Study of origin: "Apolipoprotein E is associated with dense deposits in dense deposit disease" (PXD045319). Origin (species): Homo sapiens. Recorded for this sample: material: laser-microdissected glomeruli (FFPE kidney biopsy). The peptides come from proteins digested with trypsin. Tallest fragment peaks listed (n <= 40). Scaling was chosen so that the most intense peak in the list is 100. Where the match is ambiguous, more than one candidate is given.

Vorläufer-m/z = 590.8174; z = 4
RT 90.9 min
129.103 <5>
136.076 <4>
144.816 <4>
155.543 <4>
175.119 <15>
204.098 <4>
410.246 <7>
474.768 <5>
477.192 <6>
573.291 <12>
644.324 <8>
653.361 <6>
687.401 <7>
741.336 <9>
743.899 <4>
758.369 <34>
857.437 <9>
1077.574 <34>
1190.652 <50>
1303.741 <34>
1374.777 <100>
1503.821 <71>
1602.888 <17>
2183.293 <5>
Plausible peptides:
1) KSDLEANVEALIQ(deam)EIDFLRR, 95%
Modifications: deamidation on Q13
Chemical formula: C103H170N28O35
Monoisotopic mass: 2359.2383 Da
Intensity explained: 90%
Bond coverage: 11 of 19
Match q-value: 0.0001
Precursor neutral mass: 2359.240 Da
Residues the ladder does not order: K1-E5, I15-R19
Fragment matches:
m/z 175.119: y1
m/z 410.246: y6^2
m/z 474.768: y7^2
m/z 573.291: b5
m/z 644.324: b6
m/z 741.336: b7-NH3
m/z 743.899: y12-NH3^2
m/z 758.369: b7
m/z 857.437: b8
m/z 1077.574: y8
m/z 1190.652: y9
m/z 1303.741: y10
m/z 1374.777: y11
m/z 1503.821: y12
m/z 1602.888: y13